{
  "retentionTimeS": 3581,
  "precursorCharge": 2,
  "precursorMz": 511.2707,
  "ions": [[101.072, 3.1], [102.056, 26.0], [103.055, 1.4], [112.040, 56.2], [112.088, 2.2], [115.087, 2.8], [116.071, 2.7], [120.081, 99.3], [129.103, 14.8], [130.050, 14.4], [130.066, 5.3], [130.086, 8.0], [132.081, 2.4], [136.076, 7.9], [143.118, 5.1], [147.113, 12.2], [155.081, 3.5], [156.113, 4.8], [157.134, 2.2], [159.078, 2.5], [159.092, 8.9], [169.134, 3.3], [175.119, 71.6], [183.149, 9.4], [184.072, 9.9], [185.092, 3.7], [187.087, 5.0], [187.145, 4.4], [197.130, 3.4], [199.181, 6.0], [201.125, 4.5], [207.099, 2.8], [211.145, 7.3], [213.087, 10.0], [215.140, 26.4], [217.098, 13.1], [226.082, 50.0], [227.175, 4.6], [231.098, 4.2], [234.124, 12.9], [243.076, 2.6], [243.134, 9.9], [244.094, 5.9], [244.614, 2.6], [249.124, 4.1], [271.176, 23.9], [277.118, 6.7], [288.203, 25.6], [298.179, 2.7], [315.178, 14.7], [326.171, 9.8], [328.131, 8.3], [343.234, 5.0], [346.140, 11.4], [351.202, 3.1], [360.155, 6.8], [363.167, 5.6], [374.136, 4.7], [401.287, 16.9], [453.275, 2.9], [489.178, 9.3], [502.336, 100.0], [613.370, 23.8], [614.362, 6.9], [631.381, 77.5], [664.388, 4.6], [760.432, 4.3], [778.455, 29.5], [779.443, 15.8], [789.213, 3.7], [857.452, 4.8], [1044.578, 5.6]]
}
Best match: [+42.0106]-SNFETIIR (0.99)
Modifications: acetylation on the N-terminus; Calculated monoisotopic mass: 1020.5240 Da; Intensity explained: 65%; Source protein: Nucleotide sugar dehydrogenase (HMPREF9195_00266, A0AA87NT00); Precursor neutral mass: 1020.527 Da; Order not fixed by the main ion series: none
Ion assignments: y4 (502.34) | F immonium (120.08) | y5 (631.38) | y1 (175.12) | b2-H2O (226.08) | y6 (778.46) | TI internal (215.14) | a1 (102.06) | y2 (288.20) | y2-NH3 (271.18) | y5-H2O (613.37) | y3 (401.29) | b1 (130.05) | ET-H2O internal (213.09) | FE internal (277.12) | II-CO internal (199.18) | b2 (244.09) | a3 (363.17) | b3-NH3 (374.14) | II internal (227.18) | TI-CO internal (187.15) | y6-H2O (760.43) | ET internal (231.10) | FE-CO internal (249.12) | TI-H2O internal (197.13) | R-NH3 immonium (112.09)

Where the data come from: The protein sample was treated with trypsin for digestion. Spectra were acquired on Q Exactive.